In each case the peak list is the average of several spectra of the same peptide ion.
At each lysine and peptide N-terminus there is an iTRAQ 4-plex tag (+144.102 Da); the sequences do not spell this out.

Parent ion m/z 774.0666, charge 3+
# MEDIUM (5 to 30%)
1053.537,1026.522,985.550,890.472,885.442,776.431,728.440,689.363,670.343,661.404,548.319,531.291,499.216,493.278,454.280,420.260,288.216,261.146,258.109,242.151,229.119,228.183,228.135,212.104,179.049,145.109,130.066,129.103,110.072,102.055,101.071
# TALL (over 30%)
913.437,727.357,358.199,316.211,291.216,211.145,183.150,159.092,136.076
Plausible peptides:
1. FSSFNWLLQYNDIQEK | very strong
Mods: only the fixed ones
Chemical formula: C103[13C]6H158N24[15N]2O30
Calculated monoisotopic mass: 2319.1779 Da
Share of listed intensity explained: 53%
Annotated peaks: immonium Q 101.071; immonium E 102.055; immonium Y 136.076; whole tag 145.109; immonium W 159.092; int(DI) 229.119; int(LQ) 242.151; int(QE) 258.109; y1 291.216; y2 420.260; y3-NH3 531.291; y3 548.319; y4 661.404; b5 727.357; y5 776.431; a6 885.442; y6 890.472; b6 913.437; b7 1026.522; y7 1053.537

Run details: The biological source of the sample is Plasmodium falciparum. These are HCD spectra.